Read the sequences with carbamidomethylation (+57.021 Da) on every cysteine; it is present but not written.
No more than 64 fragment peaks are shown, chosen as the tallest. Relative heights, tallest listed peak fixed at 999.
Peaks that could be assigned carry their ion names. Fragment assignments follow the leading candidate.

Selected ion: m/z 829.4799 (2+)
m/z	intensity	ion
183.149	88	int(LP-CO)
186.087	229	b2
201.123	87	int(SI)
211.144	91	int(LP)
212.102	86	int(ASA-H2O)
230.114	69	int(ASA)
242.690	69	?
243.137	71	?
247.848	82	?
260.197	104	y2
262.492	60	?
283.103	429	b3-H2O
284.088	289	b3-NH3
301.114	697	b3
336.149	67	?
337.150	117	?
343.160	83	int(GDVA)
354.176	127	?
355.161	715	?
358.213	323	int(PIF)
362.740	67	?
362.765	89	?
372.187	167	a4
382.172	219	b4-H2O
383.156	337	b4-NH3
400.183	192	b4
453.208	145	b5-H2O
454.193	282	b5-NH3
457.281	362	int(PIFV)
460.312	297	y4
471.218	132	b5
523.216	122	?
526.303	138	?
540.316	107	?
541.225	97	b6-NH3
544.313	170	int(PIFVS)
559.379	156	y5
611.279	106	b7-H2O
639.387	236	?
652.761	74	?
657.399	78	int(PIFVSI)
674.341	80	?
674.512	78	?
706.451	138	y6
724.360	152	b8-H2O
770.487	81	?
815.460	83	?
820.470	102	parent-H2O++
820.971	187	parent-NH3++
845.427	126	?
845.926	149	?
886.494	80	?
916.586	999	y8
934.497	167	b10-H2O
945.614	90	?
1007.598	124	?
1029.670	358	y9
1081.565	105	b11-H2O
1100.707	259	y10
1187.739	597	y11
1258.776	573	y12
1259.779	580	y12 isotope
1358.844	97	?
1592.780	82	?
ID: QGDVASALPIFVSILK
Reliability: secure, 99%
Mods: none
Intensity explained: 75%
Source protein: Uncharacterized protein (CTHT_0014760, G0S1T6)
Position in protein: 336-351
Species: Chaetomium thermophilum
Observed mass: 1656.945 Da
Residues whose order the peaks leave open: Q1-G2, P9-I10, S13-I14, L15-K16

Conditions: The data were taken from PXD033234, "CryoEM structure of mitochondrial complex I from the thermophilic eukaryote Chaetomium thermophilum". Sample: Thermochaetoides thermophila. The digestion used trypsin. Fragmentation: HCD; instrument: Orbitrap Fusion Lumos.